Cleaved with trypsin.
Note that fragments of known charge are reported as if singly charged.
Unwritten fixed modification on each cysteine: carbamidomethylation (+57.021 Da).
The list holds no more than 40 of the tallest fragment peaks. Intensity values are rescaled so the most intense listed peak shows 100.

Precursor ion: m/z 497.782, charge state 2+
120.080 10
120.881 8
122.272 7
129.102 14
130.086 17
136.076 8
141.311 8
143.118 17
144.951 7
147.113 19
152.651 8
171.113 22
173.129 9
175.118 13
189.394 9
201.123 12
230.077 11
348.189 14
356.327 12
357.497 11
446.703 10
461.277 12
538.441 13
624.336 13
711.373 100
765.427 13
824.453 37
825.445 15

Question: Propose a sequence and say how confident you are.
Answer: VAISYINSK, 99%

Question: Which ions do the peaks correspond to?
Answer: 129.102 y1-H2O, 130.086 y1-NH3, 136.076 Imm-Y, 143.118 a2, 147.113 y1, 171.113 b2, 173.129 IS-CO internal, 201.123 IS internal, 348.189 y3, 461.277 y4, 624.336 y5, 711.373 y6, 824.453 y7

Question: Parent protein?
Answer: Piezo-type mechanosensitive ion channel component isoform X5 (LOC113493259, A0A7E5VF86, Trichoplusia ni), residues 304 to 312.

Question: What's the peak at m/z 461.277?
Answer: m/z 461.277 represents y4, namely the last 4 residues (INSK), charge 1+.